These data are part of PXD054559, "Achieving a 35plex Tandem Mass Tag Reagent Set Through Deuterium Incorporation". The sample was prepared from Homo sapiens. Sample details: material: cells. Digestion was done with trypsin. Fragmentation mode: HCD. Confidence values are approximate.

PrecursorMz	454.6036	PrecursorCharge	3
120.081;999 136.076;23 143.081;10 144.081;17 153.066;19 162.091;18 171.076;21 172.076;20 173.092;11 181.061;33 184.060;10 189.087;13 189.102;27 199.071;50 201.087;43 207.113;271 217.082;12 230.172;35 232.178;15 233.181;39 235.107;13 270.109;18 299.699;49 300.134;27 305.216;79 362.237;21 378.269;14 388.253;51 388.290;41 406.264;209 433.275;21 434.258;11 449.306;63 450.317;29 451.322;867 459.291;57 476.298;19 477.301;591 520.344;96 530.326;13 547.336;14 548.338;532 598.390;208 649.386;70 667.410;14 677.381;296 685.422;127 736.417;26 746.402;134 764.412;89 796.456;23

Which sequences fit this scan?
{"[+304.2071]-TAAESFK[+304.2071]": "99%"}

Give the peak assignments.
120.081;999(immonium F) 136.076;23(unknown) 143.081;10(internal AA) 144.081;17(unknown) 153.066;19(unknown) 162.091;18(unknown) 171.076;21(unknown) 172.076;20(unknown) 173.092;11(internal AE-CO) 181.061;33(unknown) 184.060;10(unknown) 189.087;13(internal ES-CO) 189.102;27(unknown) 199.071;50(internal ES-H2O) 201.087;43(internal AE) 207.113;271(internal SF-CO) 217.082;12(internal ES) 230.172;35(unknown) 232.178;15(unknown) 233.181;39(unknown) 235.107;13(internal SF) 270.109;18(unknown) 299.699;49(y2++) 300.134;27(unknown) 305.216;79(whole tag) 362.237;21(unknown) 378.269;14(a1) 388.253;51(unknown) 388.290;41(unknown) 406.264;209(b1) 433.275;21(unknown) 434.258;11(unknown) 449.306;63(a2) 450.317;29(unknown) 451.322;867(y1) 459.291;57(b2-H2O) 476.298;19(unknown) 477.301;591(b2) 520.344;96(a3) 530.326;13(b3-H2O) 547.336;14(unknown) 548.338;532(b3) 598.390;208(y2) 649.386;70(a4) 667.410;14(y3-H2O) 677.381;296(b4) 685.422;127(y3) 736.417;26(a5) 746.402;134(b5-H2O) 764.412;89(b5) 796.456;23(y4-H2O)